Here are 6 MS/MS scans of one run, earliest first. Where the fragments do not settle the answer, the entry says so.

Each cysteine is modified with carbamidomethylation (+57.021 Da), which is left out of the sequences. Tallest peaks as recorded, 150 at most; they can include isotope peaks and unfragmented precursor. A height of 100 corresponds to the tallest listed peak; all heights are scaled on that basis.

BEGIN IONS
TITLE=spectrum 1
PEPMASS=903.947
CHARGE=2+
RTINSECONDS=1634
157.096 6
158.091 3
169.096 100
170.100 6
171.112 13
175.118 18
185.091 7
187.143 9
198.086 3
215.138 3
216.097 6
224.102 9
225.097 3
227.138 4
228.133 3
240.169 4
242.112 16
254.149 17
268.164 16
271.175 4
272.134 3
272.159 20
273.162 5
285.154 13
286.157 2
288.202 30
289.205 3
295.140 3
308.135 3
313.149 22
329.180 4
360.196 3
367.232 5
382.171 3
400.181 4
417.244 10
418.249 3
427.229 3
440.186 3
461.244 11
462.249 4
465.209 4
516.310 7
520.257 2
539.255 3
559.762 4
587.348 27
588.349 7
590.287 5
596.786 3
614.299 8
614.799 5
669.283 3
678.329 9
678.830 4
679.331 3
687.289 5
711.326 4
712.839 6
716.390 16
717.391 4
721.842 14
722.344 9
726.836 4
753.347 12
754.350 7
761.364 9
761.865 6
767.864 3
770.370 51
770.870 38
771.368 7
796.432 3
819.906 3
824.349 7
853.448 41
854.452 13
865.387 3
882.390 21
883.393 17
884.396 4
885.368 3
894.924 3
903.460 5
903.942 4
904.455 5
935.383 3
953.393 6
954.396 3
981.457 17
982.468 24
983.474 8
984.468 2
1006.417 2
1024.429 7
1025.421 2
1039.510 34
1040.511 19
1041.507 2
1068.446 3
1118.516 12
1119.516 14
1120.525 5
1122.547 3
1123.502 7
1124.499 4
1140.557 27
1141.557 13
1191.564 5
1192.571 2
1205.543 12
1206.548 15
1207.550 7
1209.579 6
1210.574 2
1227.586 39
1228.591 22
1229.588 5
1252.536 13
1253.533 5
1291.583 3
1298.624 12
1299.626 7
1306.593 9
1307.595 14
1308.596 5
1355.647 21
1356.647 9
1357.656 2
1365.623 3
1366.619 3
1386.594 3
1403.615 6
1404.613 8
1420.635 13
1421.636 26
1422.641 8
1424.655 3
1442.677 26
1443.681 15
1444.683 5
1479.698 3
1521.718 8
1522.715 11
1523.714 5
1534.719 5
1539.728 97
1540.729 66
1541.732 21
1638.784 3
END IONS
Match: [Delta:H(2)C(2)]-AAVPSGASTGEHEAVELR - 0.85
Modifications: an acetaldehyde adduct on the N-terminus; Theoretical neutral mass: 1805.8908 Da; Order not shown by the fragments: A1-A2, G10-E11
Interpreted peaks:
ion	m/z
y1	175.118
y2	288.202
y3	417.244
y4	516.310
y5	587.348
y6	716.390
y7	853.448
y9	1039.510
y9++	520.257
y10	1140.557
y11	1227.586
y11++	614.299
y12	1298.624
y13	1355.647
y13++	678.329
y14	1442.677
y14++	721.842
y15	1539.728
y15++	770.370
y16++	819.906
b2	169.096
b3	268.164
b14	1291.583
y1-NH3	158.091
y2-NH3	271.175
y10-H2O	1122.547
y11-H2O	1209.579
y14-H2O	1424.655
y14-H2O++	712.839
y15-H2O	1521.718
y15-NH3	1522.715
y15-H2O++	761.364
a3	240.169
p++	903.942
int(PS-CO)	157.096
int(AV)	171.112
int(PS)	185.091
int(SGA-H2O)	198.086
int(SGA)	216.097
int(PSG-H2O)	224.102
int(PSG)	242.112
int(PSGA)	313.149
int(PSGAS)	400.181
b2 isotope	170.100
y2 isotope	289.205
y3 isotope	418.249
y5 isotope	588.349
y11++ isotope	614.799
y13++ isotope	678.830
y13++ 2nd isotope	679.331
y6 isotope	717.391
y14++ isotope	722.344
y15-H2O++ isotope	761.865
y15++ isotope	770.870
y15++ 2nd isotope	771.368
y7 isotope	854.452
y9 isotope	1040.511
y9 2nd isotope	1041.507
y10 isotope	1141.557
y11-H2O isotope	1210.574
y11 isotope	1228.591
y11 2nd isotope	1229.588
y12 isotope	1299.626
y13 isotope	1356.647
y13 2nd isotope	1357.656
y14 isotope	1443.681
y14 2nd isotope	1444.683
y15-NH3 isotope	1523.714
y15 isotope	1540.729
y15 2nd isotope	1541.732

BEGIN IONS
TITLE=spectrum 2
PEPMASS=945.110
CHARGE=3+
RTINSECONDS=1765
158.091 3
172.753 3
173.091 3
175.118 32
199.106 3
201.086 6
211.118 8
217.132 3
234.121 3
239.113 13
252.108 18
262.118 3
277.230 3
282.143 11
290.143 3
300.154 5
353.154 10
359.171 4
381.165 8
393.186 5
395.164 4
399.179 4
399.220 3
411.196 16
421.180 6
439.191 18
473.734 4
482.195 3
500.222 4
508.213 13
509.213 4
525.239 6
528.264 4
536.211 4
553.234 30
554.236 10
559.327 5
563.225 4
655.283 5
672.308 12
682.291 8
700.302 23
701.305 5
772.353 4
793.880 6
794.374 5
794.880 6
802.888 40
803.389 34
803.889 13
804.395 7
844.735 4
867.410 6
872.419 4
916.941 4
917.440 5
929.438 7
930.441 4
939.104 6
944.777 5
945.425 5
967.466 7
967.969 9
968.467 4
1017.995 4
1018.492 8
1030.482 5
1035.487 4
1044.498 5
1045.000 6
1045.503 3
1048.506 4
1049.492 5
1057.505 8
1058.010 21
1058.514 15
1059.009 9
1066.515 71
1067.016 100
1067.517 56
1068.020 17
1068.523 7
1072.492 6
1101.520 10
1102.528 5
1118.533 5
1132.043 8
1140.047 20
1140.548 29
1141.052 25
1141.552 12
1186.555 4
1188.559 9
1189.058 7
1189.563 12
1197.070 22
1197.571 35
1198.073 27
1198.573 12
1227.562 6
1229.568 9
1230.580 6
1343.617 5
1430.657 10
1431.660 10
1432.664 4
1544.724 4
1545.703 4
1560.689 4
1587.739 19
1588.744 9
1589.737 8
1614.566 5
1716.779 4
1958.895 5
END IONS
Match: AETHNFPTTVEPFNGAATGSGGEIRDR with an M+2 precursor - 0.99
Modifications: none; Theoretical neutral mass: 2830.3270 Da; Order not shown by the fragments: A1-E2, T3-H4, P12-T18, G19-G22, I24-R25
Interpreted peaks:
ion	m/z
y1	175.118
y2	290.143
y4	559.327
y9++	473.734
y16++	802.888
y17++	867.410
y18++	916.941
y19++	967.466
y20++	1017.995
y21++	1066.515
y22++	1140.047
y23++	1197.070
b2	201.086
b4	439.191
b5	553.234
b6	700.302
b7++	399.179
b9++	500.222
b11	1227.562
b22++	1072.492
y1-NH3	158.091
y8-NH3	872.419
y9-NH3	929.438
y10-NH3	1030.482
y11-NH3	1101.520
y13-NH3	1229.568
y14-NH3	1343.617
y14-NH3++	672.308
y16-NH3	1587.739
y16-H2O++	793.880
y17-NH3	1716.779
y21-H2O++	1057.505
y21-NH3++	1058.010
y23-NH3++	1188.559
b4-H2O	421.180
b5-NH3	536.211
b6-H2O	682.291
a2	173.091
a4	411.196
a5	525.239
int(PT)	199.106
int(TH-CO)	211.118
int(NF-CO)	234.121
int(TH)	239.113
int(HN)	252.108
int(NF)	262.118
int(PTT-H2O)	282.143
int(PTT)	300.154
int(THN)	353.154
int(NFP)	359.171
int(PTTV)	399.220
int(ETHN)	482.195
int(PTTVE)	528.264
b5 isotope	554.236
b6 isotope	701.305
y16++ isotope	803.389
y16++ 2nd isotope	803.889
y16++ 3rd isotope	804.395
y18++ isotope	917.440
y9-NH3 isotope	930.441
y19++ isotope	967.969
y19++ 2nd isotope	968.467
y20++ isotope	1018.492
y21-NH3++ isotope	1058.514
y21-NH3++ 2nd isotope	1059.009
y21++ isotope	1067.016
y21++ 2nd isotope	1067.517
y21++ 3rd isotope	1068.020
y11-NH3 isotope	1102.528
y22++ isotope	1140.548
y22++ 2nd isotope	1141.052
y22++ 3rd isotope	1141.552
y23-NH3++ isotope	1189.058
y23-NH3++ 2nd isotope	1189.563
y23++ isotope	1197.571
y23++ 2nd isotope	1198.073
y23++ 3rd isotope	1198.573
y13-NH3 isotope	1230.580
y16-NH3 isotope	1588.744
y16-NH3 2nd isotope	1589.737

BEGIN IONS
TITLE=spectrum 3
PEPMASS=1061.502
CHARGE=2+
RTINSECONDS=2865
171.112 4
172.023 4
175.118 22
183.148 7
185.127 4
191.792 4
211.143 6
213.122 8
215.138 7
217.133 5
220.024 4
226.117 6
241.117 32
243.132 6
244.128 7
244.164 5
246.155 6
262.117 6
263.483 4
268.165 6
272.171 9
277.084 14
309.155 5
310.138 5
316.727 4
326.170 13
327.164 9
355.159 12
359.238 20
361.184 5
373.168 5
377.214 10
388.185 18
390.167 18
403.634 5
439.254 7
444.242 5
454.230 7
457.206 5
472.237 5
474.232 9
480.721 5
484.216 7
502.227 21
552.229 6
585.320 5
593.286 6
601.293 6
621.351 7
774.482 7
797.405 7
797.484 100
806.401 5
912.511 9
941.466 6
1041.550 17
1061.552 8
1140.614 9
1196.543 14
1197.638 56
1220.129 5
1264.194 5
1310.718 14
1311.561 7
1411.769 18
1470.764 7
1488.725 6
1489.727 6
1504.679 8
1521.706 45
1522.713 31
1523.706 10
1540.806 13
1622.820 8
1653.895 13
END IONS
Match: [Delta:H(2)C(2)]-VDFNVPLDENFNVTDTTR - 0.85
Modifications: an acetaldehyde adduct on the N-terminus; Theoretical neutral mass: 2121.0015 Da; Order not shown by the fragments: V1-D2, P6-L7, E9-F11, N12-V13, T14-D15
Interpreted peaks:
ion	m/z
y1	175.118
y3	377.214
y5	593.286
y7	806.401
y10	1196.543
y11	1311.561
y13	1521.706
b2	241.117
b3	388.185
b4	502.227
b5	601.293
y4-H2O	474.232
y13-NH3	1504.679
b4-H2O	484.216
a2	213.122
int(PLD)	326.170
int(FNV)	361.184
y13 isotope	1522.713
y13 2nd isotope	1523.706

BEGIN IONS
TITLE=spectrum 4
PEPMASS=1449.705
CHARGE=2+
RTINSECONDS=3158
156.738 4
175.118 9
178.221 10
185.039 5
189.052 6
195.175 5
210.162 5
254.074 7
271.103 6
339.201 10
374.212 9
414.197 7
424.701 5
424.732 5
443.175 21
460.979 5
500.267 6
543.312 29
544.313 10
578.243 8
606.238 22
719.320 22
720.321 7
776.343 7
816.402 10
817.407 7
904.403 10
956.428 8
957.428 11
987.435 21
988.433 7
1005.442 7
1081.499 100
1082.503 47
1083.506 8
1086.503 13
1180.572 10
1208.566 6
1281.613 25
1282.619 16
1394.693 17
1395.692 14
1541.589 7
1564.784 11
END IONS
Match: [Delta:H(2)C(2)]-TAEDYLGQTVTEAVITVPAYFNDAQR - 0.90
Modifications: an acetaldehyde adduct on the N-terminus; Theoretical neutral mass: 2897.4083 Da; Order not shown by the fragments: T1-D4, V10-E12, A13-V14, P18-D23, A24-Q25
Interpreted peaks:
ion	m/z
y1	175.118
y3	374.212
y9	1081.499
y10	1180.572
y11	1281.613
y12	1394.693
y14	1564.784
b4	443.175
b5	606.238
b6	719.320
b7	776.343
b8	904.403
b9	1005.442
b9-H2O	987.435
b10-H2O	1086.503
a5	578.243
b6 isotope	720.321
b9-H2O isotope	988.433
y9 isotope	1082.503
y9 2nd isotope	1083.506
y11 isotope	1282.619
y12 isotope	1395.692

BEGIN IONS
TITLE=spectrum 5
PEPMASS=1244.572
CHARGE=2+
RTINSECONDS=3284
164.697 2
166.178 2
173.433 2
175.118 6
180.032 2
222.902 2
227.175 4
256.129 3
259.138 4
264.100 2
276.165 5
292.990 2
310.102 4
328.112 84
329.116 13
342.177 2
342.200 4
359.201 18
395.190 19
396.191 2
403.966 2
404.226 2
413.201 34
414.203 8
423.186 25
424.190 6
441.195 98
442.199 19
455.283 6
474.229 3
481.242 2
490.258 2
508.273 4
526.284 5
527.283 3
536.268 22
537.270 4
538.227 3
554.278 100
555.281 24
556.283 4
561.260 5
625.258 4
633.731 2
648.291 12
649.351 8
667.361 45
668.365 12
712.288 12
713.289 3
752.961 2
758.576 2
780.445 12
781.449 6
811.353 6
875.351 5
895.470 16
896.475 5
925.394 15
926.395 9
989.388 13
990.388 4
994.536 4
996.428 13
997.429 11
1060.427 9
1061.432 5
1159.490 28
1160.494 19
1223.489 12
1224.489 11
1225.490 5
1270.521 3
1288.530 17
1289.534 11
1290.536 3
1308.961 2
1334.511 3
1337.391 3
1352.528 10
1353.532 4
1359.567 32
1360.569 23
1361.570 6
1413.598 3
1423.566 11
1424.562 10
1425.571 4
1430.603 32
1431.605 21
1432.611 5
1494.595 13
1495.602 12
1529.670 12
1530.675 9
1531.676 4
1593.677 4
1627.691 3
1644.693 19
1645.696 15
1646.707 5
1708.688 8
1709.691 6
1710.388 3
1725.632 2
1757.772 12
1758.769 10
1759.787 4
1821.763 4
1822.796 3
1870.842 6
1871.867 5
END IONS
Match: [Delta:H(2)C(2)]-EGDLLLLDVAAEYANYSSDM[Oxidation]TR - 0.90
Modifications: an acetaldehyde adduct on the N-terminus and oxidation on M20; Theoretical neutral mass: 2487.1475 Da; Order not shown by the fragments: E1-D3, D19-M20
Interpreted peaks:
ion	m/z
y1	175.118
y2	276.165
y4	538.227
y5	625.258
y6	712.288
y7	875.351
y8	989.388
y9	1060.427
y10	1223.489
y11	1352.528
y12	1423.566
y13	1494.595
y14	1593.677
y15	1708.688
y16	1821.763
b3	328.112
b4	441.195
b5	554.278
b6	667.361
b7	780.445
b8	895.470
b9	994.536
y2-NH3	259.138
y3-CH4SO	359.201
y4-CH4SO	474.229
y5-CH4SO	561.260
y6-CH4SO	648.291
y7-CH4SO	811.353
y8-CH4SO	925.394
y9-CH4SO	996.428
y10-CH4SO	1159.490
y11-CH4SO	1288.530
y11-H2O	1334.511
y12-CH4SO	1359.567
y13-CH4SO	1430.603
y14-CH4SO	1529.670
y15-CH4SO	1644.693
b3-H2O	310.102
b4-H2O	423.186
b5-H2O	536.268
b6-H2O	649.351
a4	413.201
a5	526.284
int(LL)	227.175
int(DLL)	342.200
int(DLLL)	455.283
b3 isotope	329.116
a4 isotope	414.203
b4-H2O isotope	424.190
b4 isotope	442.199
a5 isotope	527.283
b5-H2O isotope	537.270
b5 isotope	555.281
b5 2nd isotope	556.283
b6 isotope	668.365
y6 isotope	713.289
b7 isotope	781.449
b8 isotope	896.475
y8-CH4SO isotope	926.395
y8 isotope	990.388
y9-CH4SO isotope	997.429
y9 isotope	1061.432
y10-CH4SO isotope	1160.494
y10 isotope	1224.489
y10 2nd isotope	1225.490
y11-CH4SO isotope	1289.534
y11-CH4SO 2nd isotope	1290.536
y11 isotope	1353.532
y12-CH4SO isotope	1360.569
y12-CH4SO 2nd isotope	1361.570
y12 isotope	1424.562
y12 2nd isotope	1425.571
y13-CH4SO isotope	1431.605
y13-CH4SO 2nd isotope	1432.611
y13 isotope	1495.602
y14-CH4SO isotope	1530.675
y14-CH4SO 2nd isotope	1531.676
y15-CH4SO isotope	1645.696
y15-CH4SO 2nd isotope	1646.707
y15 isotope	1709.691

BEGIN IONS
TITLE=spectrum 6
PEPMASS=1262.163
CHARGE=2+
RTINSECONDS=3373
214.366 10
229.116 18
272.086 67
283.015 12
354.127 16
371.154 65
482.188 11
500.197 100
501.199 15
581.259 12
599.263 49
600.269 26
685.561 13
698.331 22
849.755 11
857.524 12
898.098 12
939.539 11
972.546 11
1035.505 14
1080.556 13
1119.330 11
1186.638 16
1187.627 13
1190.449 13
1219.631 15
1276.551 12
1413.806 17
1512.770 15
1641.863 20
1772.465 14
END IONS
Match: [Acetyl]-DNVEVVAINDLLDVDHLAYLLK - 0.40
Interpreted peaks:
ion	m/z
y7	857.524
y8	972.546
y10	1186.638
y14	1641.863
b2	272.086
b3	371.154
b4	500.197
b5	599.263
b6	698.331
b3-NH3	354.127
b4-H2O	482.188
b5-H2O	581.259
int(VE)	229.116
b4 isotope	501.199
b5 isotope	600.269

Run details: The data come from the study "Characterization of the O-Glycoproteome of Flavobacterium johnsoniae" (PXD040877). In terms of species, the sample is from Flavobacterium johnsoniae UW101. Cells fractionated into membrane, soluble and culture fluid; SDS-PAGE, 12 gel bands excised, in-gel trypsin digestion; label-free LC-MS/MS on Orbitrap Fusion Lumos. Recorded for this sample: strain: UW101; material: soluble fraction; extract: SDS-PAGE gel bands, trypsin digest. Enzyme used for proteolysis: trypsin. The instrument was Orbitrap Fusion Lumos.